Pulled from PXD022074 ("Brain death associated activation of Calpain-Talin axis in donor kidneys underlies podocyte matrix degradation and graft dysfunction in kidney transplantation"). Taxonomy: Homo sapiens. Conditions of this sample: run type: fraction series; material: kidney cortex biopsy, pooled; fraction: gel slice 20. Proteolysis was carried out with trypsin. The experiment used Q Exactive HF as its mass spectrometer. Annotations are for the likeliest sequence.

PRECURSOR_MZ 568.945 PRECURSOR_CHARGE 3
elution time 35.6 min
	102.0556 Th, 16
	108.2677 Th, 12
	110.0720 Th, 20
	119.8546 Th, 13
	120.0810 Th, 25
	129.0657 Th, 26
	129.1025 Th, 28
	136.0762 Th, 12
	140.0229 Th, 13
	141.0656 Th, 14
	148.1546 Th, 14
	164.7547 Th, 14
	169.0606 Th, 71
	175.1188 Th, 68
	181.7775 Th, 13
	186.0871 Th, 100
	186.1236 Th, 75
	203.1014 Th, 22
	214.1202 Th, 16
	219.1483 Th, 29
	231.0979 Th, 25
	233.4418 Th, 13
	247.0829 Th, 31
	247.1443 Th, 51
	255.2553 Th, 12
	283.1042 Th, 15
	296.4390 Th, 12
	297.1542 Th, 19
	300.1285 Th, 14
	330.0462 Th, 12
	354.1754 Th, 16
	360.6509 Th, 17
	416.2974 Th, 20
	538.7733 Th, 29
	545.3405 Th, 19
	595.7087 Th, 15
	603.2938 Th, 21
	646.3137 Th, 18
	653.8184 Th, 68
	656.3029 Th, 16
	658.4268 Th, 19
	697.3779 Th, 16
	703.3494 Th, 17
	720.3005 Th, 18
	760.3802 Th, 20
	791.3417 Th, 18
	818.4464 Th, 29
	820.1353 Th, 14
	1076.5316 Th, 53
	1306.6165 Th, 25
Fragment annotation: 186.0871 [b2], 186.1236 [internal-NV-CO], 169.0606 [b2-NH3], 175.1188 [y1], 653.8184 [y10++], 1076.5316 [y8], 538.7733 [y8++], 818.4464 [y6], 1306.6165 [y10], 231.0979 [internal-TE], 203.1014 [internal-TE-CO], 603.2938 [y9++], 416.2974 [y3], 760.3802 [y12++], 658.4268 [y5], 545.3405 [y4], 703.3494 [y11++], 102.0556 [E immonium], 214.1202 [internal-NV], 283.1042 [b3-NH3], 300.1285 [b3]
Top hit: GQNVTEEEC[Carbamidomethyl]LEKIR (almost certain)
Calculated monoisotopic mass: 1703.8148 Da
Matched intensity: 58%
Bond coverage: 10 of 13
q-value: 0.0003
From protein: Glycolipid transfer protein (GLTP, Q9NZD2)
Taxon: Homo sapiens
Precursor neutral mass: 1703.813 Da